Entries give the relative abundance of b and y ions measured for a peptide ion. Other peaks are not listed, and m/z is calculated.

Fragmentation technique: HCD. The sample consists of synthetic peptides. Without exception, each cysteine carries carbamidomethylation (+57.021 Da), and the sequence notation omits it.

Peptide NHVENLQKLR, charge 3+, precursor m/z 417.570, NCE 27
175.1190 = 20 [y1]
208.6526 = 4 [y3^2+]
240.6137 = 1 [b4^2+]
252.1091 = 62 [b2]
272.6819 = 4 [y4^2+]
288.2030 = 37 [y2]
297.6352 = 2 [b5^2+]
329.2239 = 12 [y5^2+]
351.1775 = 20 [b3]
354.1772 = 4 [b6^2+]
386.2454 = 19 [y6^2+]
416.2980 = 100 [y3]
450.7667 = 28 [y7^2+]
480.2201 = 24 [b4]
500.3009 = 97 [y8^2+]
538.7960 = 1 [b9^2+]
544.3566 = 69 [y4]
568.8304 = 9 [y9^2+]
594.2631 = 62 [b5]
657.4406 = 9 [y5]
707.3471 = 19 [b6]
771.4835 = 13 [y6]
835.4057 = 4 [b7]
900.5261 = 4 [y7]
999.5945 = 1 [y8]

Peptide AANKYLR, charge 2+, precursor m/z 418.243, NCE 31
175.1190 = 74 [y1]
288.2030 = 99 [y2]
548.2827 = 100 [b5]
661.3668 = 19 [b6]

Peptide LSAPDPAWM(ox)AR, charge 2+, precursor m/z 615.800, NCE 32
175.1190 = 3 [y1]
201.1234 = 12 [b2]
246.1561 = 3 [y2]
272.1605 = 2 [b3]
325.6576 = 1 [y5^2+]
369.2133 = 1 [b4]
374.1840 = 94 [y6^2+]
393.1915 = 6 [y3]
431.6974 = 7 [y7^2+]
480.2238 = 44 [y8^2+]
484.2402 = 2 [b5]
515.7424 = 13 [y9^2+]
579.2708 = 15 [y4]
650.3079 = 10 [y5]
747.3607 = 100 [y6]
862.3876 = 15 [y7]
959.4404 = 26 [y8]
1030.4774 = 3 [y9]
1117.5095 = 4 [y10]

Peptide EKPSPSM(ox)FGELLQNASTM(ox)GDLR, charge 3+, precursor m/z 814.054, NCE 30
175.1190 = 40 [y1]
288.2030 = 58 [y2]
460.2514 = 12 [y4]
553.7448 = 12 [b10^2+]
666.8289 = 14 [b12^2+]
708.3345 = 18 [y6]
795.3665 = 100 [y7]
866.4036 = 44 [y8]
980.4466 = 86 [y9]
1106.4823 = 36 [b10]
1108.5051 = 53 [y10]
1221.5892 = 18 [y11]
1332.6504 = 15 [b12]

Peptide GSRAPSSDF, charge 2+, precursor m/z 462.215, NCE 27
145.0608 = 1 [b2]
166.0863 = 62 [y1]
235.1295 = 4 [b5^2+]
278.6455 = 7 [b6^2+]
281.1132 = 30 [y2]
301.1619 = 8 [b3]
322.1616 = 3 [b7^2+]
368.1452 = 2 [y3]
372.1990 = 15 [b4]
379.6750 = 13 [b8^2+]
455.1772 = 1 [y4]
469.2518 = 3 [b5]
552.2300 = 4 [y5]
556.2838 = 20 [b6]
623.2672 = 2 [y6]
643.3158 = 39 [b7]
758.3428 = 100 [b8]
779.3682 = 2 [y7]

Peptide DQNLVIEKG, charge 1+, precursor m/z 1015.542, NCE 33
204.1343 = 19 [y2]
244.0928 = 49 [b2]
333.1768 = 8 [y3]
358.1357 = 91 [b3]
446.2609 = 21 [y4]
471.2198 = 100 [b4]
545.3293 = 11 [y5]
570.2882 = 39 [b5]
658.4134 = 4 [y6]
683.3723 = 8 [b6]
772.4564 = 3 [y7]
812.4149 = 3 [b7]
900.5149 = 2 [y8]

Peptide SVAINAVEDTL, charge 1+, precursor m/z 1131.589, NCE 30
187.1077 = 23 [b2]
258.1448 = 100 [b3]
371.2289 = 28 [b4]
477.2191 = 14 [y4]
485.2718 = 11 [b5]
556.3090 = 70 [b6]
655.3774 = 16 [b7]
1000.4946 = 48 [b10]

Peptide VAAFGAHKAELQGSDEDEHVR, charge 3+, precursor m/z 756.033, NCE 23
171.1128 = 33 [b2]
175.1190 = 16 [y1]
242.1499 = 40 [b3]
274.1874 = 11 [y2]
389.2183 = 10 [b4]
450.1963 = 8 [y7^2+]
491.7589 = 13 [b10^2+]
522.2231 = 12 [y9^2+]
540.2889 = 21 [y4]
548.3009 = 12 [b11^2+]
586.2523 = 18 [y10^2+]
612.3302 = 44 [b12^2+]
640.8409 = 11 [b13^2+]
642.7944 = 16 [y11^2+]
654.3358 = 14 [b7]
655.3158 = 14 [y5]
684.3569 = 9 [b14^2+]
741.8704 = 17 [b15^2+]
742.8342 = 18 [y13^2+]
784.3584 = 13 [y6]
806.8817 = 15 [y14^2+]
863.9052 = 16 [b17^2+]
875.4112 = 43 [y15^2+]
899.3854 = 25 [y7]
910.9297 = 19 [y16^2+]
928.4265 = 12 [b18^2+]
939.4404 = 80 [y17^2+]
982.5105 = 18 [b10]
986.4174 = 27 [y8]
996.9559 = 14 [b19^2+]
1012.9747 = 52 [y18^2+]
1043.4388 = 100 [y9]
1046.4901 = 11 [b20^2+]
1048.4932 = 46 [y19^2+]
1084.0118 = 8 [y20^2+]
1095.5946 = 12 [b11]
1171.4974 = 14 [y10]
1223.6531 = 9 [b12]